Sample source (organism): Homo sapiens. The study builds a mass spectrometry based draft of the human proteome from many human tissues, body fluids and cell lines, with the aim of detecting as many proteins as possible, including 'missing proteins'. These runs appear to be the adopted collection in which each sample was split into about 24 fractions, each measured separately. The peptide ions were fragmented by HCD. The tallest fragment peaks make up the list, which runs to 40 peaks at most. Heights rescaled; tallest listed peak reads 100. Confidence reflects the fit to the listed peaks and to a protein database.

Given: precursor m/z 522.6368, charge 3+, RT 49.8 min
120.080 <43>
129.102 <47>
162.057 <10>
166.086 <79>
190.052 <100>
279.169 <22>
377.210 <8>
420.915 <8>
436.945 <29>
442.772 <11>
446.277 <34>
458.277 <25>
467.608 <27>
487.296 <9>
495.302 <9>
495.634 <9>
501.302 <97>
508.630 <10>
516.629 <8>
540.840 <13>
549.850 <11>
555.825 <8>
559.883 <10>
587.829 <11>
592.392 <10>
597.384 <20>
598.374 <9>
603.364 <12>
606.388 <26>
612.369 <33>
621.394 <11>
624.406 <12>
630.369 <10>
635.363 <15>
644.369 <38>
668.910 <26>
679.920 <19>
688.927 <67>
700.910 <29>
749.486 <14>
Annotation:
| m/z | ion |
|---|---|
| 166.09 | y1 +F |
| 279.17 | y2 +I |
| 621.39 | y5 +TKI |
| 749.49 | y6 +K |
| 559.88 | y9++ +KLK |
| 624.41 | y10++ +E |
| 688.93 | y11++ +E |
| 190.05 | b1 +(ac)-M(ox) |
| 587.83 | b9++ |
| 644.37 | b10++ +I |
| 700.91 | b11++ +I |
| 679.92 | y11-H2O++ |
| 635.36 | b10-H2O++ |
| 162.06 | a1 |
| 501.30 | p-CH4SO+++ |
| 516.63 | p-H2O+++ |
| 120.08 | imm F |
Shortlist:
* (ac)-M(ox)EEKLKKTKIIF 0.99
Chemical formula: C72H124N16O20S | Theoretical neutral mass: 1564.8899 Da | Bonds covered: 8 of 11 | Organism: Homo sapiens | Observed mass: 1564.889 Da | Residues whose order the peaks leave open: K4-K6, T8-K9